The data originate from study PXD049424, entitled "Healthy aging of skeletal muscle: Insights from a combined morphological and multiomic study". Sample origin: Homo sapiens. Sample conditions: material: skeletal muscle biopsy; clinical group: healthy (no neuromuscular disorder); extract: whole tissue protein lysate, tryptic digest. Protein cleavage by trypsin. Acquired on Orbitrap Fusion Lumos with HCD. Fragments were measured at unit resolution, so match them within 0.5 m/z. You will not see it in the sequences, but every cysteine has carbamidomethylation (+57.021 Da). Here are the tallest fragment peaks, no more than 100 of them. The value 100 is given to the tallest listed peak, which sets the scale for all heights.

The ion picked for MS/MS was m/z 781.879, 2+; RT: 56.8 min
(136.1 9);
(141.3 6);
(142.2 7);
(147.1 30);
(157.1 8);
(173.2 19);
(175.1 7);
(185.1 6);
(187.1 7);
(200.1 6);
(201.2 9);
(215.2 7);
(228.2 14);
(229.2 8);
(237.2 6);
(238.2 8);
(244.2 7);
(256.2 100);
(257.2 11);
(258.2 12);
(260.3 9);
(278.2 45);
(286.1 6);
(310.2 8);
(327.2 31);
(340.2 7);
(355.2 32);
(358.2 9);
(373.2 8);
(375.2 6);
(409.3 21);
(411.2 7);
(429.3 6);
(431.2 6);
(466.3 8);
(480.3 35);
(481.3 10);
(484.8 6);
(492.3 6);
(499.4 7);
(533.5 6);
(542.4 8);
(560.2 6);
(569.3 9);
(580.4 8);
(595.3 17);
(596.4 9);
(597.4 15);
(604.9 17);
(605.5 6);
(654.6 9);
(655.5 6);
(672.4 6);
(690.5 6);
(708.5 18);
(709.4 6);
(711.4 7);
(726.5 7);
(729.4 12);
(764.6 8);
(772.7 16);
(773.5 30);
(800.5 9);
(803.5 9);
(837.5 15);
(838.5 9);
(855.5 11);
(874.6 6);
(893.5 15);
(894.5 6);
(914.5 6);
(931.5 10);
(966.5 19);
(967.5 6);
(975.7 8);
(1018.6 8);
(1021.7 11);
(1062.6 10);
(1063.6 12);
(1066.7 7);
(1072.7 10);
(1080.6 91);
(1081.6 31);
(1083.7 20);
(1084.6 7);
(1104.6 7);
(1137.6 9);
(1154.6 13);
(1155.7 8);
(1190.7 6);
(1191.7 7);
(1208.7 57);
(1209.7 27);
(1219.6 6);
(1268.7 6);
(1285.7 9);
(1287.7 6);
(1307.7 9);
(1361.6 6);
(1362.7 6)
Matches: {"(+27.99)-LNVKNEELDAMMK": "good, 90%"}
PTMs: formylation on the N-terminus
Molecular formula: C65H111N17O23S2
Calculated monoisotopic mass: 1561.7480 Da
Intensity explained: 65%
Bonds covered: 12 of 12
Protein match: Myosin regulatory light chain 11 (MYL11, Q96A32)
Protein positions: 60-72
Organism: Homo sapiens
Neutral mass: 1561.743 Da
Order taken from the database: none
Labelled peaks:
ion	m/z
y1	147.1
y2	278.2
y3	409.3
y4	480.3
y5	595.3
y7	837.5
y8	966.5
y9	1080.6
y10	1208.7
y10^2+	604.9
y11	1307.7
y11^2+	654.6
y12^2+	711.4
b1	142.2
b2	256.2
b3	355.2
b5	597.4
b6	726.5
b7	855.5
b9	1083.7
b10	1154.6
b11	1285.7
y2-18	260.3
y6-18	690.5
y9-17	1063.6
y10-18	1190.7
y10-17	1191.7
b2-18	238.2
b4-17	466.3
b5-17	580.4
b9-17	1066.7
b10-17	1137.6
b11-17	1268.7
a2	228.2
a3	327.2
y6 or b6-18	708.5
parent-18^2+	772.7
y4 isotope	481.3
y5 isotope	596.4
y8 isotope	967.5
y9 isotope	1081.6
b9 isotope	1084.6
b10 isotope	1155.7
y10 isotope	1209.7